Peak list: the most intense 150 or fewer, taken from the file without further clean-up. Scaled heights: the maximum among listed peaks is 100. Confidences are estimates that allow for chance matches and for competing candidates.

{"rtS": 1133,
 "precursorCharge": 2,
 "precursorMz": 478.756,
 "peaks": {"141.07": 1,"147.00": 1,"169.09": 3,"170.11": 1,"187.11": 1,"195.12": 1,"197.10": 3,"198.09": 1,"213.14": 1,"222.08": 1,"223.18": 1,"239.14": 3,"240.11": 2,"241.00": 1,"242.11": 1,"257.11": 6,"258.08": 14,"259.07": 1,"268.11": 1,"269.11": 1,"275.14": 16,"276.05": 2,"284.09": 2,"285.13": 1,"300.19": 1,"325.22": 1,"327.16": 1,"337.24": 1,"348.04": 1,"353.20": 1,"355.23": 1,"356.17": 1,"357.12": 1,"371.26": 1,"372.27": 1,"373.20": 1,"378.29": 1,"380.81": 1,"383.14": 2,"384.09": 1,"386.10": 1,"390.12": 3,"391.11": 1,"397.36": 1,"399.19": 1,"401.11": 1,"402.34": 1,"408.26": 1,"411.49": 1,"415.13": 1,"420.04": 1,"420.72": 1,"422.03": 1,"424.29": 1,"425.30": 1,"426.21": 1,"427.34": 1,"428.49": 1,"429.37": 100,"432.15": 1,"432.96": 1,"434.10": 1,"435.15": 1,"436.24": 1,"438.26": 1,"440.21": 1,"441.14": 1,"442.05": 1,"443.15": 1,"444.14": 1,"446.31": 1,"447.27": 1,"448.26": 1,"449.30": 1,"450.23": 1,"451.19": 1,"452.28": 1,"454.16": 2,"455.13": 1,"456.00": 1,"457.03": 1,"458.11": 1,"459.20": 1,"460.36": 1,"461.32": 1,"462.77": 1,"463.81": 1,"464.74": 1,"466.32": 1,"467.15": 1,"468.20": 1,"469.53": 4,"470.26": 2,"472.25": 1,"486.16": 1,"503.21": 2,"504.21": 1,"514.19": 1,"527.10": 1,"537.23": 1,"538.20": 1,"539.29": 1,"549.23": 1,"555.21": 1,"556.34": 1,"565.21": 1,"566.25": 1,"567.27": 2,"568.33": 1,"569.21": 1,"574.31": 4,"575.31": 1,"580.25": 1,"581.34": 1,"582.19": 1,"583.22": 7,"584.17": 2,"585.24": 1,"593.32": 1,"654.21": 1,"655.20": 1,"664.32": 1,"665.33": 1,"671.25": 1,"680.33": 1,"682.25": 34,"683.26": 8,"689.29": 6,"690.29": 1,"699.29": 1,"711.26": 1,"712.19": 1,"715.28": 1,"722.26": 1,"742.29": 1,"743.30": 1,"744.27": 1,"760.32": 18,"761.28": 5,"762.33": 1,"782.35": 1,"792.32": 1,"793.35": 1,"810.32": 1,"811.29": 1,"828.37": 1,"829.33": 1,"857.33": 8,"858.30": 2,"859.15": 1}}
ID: VPADALDQK
Certainty: 0.99
Competing matches: none
Matched intensity: 79%
Bonds covered: 7 of 8
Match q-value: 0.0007
Cleavage: one end was not made by the enzyme
Order taken from the database: Q8-K9
Interpreted peaks: a_2 at 169.09, b_2 at 197.10, y_2-H2O at 257.11, y_2-NH3 at 258.08, y_2 at 275.14, b_4 at 383.14, b_4 M+1 at 384.09, y_3 at 390.12, y_3 M+1 at 391.11, y_8++ at 429.37, y_4 at 503.21, y_4 M+1 at 504.21, y_5 at 574.31, y_5 M+1 at 575.31, b_7 at 682.25, b_7 M+1 at 683.26, y_6 at 689.29, y_6 M+1 at 690.29, y_7 at 760.32, y_7 M+1 at 761.28, y_8 at 857.33, y_8 M+1 at 858.30

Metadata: Experimental condition: run type: standard; material: synthetic tryptic peptide pool. Which instrument and fragmentation? Orbitrap Fusion ETD and CID. Fragment masses are of low resolution, good to about 0.5 m/z. No biological sample was used; the peptides were synthesised.